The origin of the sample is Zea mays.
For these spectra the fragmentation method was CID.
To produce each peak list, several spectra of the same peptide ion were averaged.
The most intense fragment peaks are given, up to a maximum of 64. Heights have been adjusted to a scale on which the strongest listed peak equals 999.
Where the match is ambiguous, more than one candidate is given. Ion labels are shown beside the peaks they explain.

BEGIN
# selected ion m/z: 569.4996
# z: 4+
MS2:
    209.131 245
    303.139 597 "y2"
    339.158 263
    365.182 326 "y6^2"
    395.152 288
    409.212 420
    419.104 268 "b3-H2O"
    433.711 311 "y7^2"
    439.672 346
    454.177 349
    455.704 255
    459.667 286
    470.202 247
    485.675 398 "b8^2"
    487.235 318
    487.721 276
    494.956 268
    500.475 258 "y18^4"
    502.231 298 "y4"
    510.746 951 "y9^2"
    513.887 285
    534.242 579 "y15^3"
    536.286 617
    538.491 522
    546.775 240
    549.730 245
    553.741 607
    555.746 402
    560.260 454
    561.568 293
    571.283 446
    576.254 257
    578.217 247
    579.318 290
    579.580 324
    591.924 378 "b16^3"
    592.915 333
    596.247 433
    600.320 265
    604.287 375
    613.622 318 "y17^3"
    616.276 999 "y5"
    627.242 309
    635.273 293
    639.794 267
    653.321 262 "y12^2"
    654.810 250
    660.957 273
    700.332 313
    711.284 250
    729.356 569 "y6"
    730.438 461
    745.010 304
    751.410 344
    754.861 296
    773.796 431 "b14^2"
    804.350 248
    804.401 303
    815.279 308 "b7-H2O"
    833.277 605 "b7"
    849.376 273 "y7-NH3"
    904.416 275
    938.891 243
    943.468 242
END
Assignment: M(ox)EC(cam)HTGTHVDAPGHINQAHF
Est. probability: 0.99
PTMs: oxidation on M1 and carbamidomethylation on C3 | Molecular formula: C95H139N31O31S2 | Calculated monoisotopic mass: 2273.9695 Da | Bonds covered: 11 of 19